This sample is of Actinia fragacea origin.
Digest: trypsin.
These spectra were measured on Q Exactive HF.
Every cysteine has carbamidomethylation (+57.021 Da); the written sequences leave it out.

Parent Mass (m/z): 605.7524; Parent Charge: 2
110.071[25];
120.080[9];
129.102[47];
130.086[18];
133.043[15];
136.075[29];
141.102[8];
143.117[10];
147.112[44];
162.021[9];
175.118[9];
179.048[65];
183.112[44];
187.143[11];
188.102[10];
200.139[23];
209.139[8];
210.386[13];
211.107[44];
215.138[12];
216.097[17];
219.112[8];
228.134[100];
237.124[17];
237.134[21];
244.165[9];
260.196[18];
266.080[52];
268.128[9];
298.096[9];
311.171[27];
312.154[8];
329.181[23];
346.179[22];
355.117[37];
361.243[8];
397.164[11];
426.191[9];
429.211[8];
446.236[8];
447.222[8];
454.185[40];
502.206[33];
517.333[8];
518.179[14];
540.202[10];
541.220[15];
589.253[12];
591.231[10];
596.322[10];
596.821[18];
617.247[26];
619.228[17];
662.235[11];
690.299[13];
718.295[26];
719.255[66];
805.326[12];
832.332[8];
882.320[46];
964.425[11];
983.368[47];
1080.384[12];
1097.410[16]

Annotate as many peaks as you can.
y1 +C at 179.048; y2 +S at 266.080; y4 +HV at 502.206; y5 +C at 662.235; y6 +G at 719.255; y7 +Y at 882.320; y8 +T at 983.368; y9 +N at 1097.410; b2 +LN at 228.134; b3 +T at 329.181; y9-17 at 1080.384; y9-18^2 at 540.202; b2-17 at 211.107; b3-18 at 311.171; b3-17 at 312.154; a2 at 200.139; internal NT-28 at 188.102; internal HV-28 at 209.139; internal NT at 216.097; internal HV at 237.134; internal CH at 298.096; internal GCH at 355.117; internal CHV at 397.164; internal GCHV at 454.185; internal YGCH at 518.179; imm(H) at 110.071; imm(C(cam)) at 133.043; imm(Y) at 136.075

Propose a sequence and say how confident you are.
LNTYGCHVSC
Reliability: very strong
Competing matches: n/a

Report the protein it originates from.
lysozyme (LOC116290951, A0A6P8HMR8, Actinia tenebrosa), residues 106 to 115.